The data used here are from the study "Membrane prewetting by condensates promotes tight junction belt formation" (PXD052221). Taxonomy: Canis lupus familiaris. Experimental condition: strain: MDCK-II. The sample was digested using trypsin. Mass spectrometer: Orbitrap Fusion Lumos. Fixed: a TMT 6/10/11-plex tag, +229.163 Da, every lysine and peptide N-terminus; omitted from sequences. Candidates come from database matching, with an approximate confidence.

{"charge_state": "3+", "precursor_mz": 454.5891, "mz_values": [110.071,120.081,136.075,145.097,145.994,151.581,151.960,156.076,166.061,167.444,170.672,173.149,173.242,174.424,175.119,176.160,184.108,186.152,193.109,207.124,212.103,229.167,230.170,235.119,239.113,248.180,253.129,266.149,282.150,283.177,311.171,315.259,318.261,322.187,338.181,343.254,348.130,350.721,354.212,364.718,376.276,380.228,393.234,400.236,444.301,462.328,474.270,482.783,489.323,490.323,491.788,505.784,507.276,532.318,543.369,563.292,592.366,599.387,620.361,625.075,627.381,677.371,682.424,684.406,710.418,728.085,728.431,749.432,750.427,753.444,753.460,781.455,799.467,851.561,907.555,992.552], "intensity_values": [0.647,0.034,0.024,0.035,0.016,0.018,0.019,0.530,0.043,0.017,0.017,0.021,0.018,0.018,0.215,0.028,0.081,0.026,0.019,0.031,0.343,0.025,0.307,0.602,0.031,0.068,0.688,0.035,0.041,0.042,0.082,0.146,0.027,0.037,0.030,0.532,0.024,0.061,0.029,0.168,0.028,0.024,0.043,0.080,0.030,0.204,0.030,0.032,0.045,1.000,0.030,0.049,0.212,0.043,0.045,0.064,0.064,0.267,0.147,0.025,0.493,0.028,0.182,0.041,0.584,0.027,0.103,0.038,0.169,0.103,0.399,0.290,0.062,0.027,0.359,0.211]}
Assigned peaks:
ion	m/z
y1	156.076
y2	253.129
y5	563.292
y5^2+	282.150
b1	343.254
b2	490.323
b3	627.381
b4	728.431
b4^2+	364.718
b5	799.467
b5^2+	400.236
b7^2+	505.784
y2-18	235.119
b4-18	710.418
b5-18	781.455
b7-18	992.552
a1	315.259
a2	462.328
a3	599.387
int(PN-28)	184.108
int(PN)	212.103
int(HT)	239.113
int(PNV)	311.171
Imm-H	110.071
Imm-F	120.081
intact tag	230.170
Peptide call: LFHTAPNVPH
Probability correct: 99%
Elemental formula: C61[13C]4H97N16[15N]O15
Precursor mass error: +0.0 ppm
Intensity explained: 71%
Bonds covered: 8 of 9
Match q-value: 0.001
Measured neutral mass: 1360.745 Da
Residues whose order the peaks leave open: P6-N7